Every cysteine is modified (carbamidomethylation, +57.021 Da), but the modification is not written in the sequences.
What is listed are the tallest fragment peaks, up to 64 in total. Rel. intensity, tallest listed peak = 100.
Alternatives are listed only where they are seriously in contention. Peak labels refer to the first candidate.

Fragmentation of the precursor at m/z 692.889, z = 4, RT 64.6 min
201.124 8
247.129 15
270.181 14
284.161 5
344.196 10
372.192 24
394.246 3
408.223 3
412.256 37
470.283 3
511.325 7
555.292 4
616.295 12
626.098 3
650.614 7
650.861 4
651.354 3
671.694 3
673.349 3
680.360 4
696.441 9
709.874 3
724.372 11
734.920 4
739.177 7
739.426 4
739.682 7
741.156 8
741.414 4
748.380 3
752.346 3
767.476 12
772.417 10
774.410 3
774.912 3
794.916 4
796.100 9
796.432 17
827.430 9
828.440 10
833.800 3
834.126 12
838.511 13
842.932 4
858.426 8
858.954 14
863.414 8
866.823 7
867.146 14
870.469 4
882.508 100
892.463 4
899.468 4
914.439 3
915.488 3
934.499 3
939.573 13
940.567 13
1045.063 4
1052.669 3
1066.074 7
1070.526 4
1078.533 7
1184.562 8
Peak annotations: {"y4": 412.256, "y5 +V": 511.325, "y7 +GK": 696.441, "y8 +A": 767.476, "y9 +A": 838.511, "y10 +T": 939.573, "y10++": 470.283, "y12+++ +QI": 394.246, "y22+++": 772.417, "y23+++ +A": 796.100, "y24+++ +L": 833.800, "y25+++ +V": 866.823, "b3 +AVV": 270.181, "b15++": 794.916, "b16++ +Q": 858.954, "b17++ +I": 915.488, "y2-NH3": 201.124, "y15-NH3++": 734.920, "y23+++ iso1": 796.432}
Interpretation: AVVLAANHFGRFFTGQITAAGKVPPAK
P(correct): 0.90
Also possible: none
Share of listed intensity explained: 33%; Protein: NAD(P) transhydrogenase, mitochondrial (NNT, Q13423); Protein's organism: Homo sapiens; Neutral mass: 2767.527 Da; Order not shown by the fragments: A1-V2, A6-G15, G21-K22, P24-K27

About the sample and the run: Organism(s): Homo sapiens. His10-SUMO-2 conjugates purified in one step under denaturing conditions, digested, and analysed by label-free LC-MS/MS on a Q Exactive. The sample: strain: U2OS; treatment: hydroxyurea; time: 2 h; extract: His10-SUMO-2 conjugate purification (denaturing). Cleavage enzyme: trypsin. Fragmentation | HCD.